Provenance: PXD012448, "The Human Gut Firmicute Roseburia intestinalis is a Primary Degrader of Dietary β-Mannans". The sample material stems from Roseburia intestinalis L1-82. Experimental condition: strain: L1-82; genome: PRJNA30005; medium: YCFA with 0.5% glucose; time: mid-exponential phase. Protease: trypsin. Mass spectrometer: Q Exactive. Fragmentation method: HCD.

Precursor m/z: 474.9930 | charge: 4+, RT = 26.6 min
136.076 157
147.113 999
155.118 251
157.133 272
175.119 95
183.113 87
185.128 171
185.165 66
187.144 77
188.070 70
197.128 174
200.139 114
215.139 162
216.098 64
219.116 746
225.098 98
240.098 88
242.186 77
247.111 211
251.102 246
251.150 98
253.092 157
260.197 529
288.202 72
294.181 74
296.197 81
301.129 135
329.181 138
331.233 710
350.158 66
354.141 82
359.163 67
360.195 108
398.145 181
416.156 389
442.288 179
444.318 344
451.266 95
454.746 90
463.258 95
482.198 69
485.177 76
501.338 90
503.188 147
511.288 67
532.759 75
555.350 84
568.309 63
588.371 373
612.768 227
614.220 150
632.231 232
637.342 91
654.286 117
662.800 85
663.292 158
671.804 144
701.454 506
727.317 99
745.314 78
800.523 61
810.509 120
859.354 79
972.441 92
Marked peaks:
- immonium Y, 136.076
- y(1), 147.113
- internal-IA-28, 157.133
- internal-IA, 185.128
- internal-HS, 225.098
- y(2)-18, 242.186
- a(2), 251.102
- internal-LH, 251.150
- internal-HD, 253.092
- y(2), 260.197
- internal-YH, 301.129
- y(3), 331.233
- internal-HSE, 354.141
- b(3)-18, 398.145
- b(3), 416.156
- y(4), 444.318
- y(8)-17^2, 454.746
- y(8)^2, 463.258
- internal-HDTQ, 482.198
- b(4)-18, 485.177
- b(4), 503.188
- y(9)-17^2, 511.288
- y(5)-17, 555.350
- y(10)-17^2, 568.309
- b(10)^2, 612.768
- b(5)-18, 614.220
- b(5), 632.231
- b(11)-18^2, 654.286
- b(11)^2, 663.292
- b(12)^2, 727.317
- b(6), 745.314
- b(7), 859.354
- b(8), 972.441
Peptide call: DYHSELNLHDTQIAIK (0.99)
Modified residues: none; Chemical formula: C83H129N23O28; Explained intensity: 59%; Cleavages seen: 12 of 15; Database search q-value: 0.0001; Observed mass: 1895.943 Da; Order not shown by the fragments: D1-H3, H9-D10
Further peaks fit a co-eluting peptide: M(ox)VISGALLK (2+, m/z 474.28): b(2) 247.111, b(3) 360.195, y(5) 501.338, y(6) 588.371, y(7) 701.454, y(8) 800.523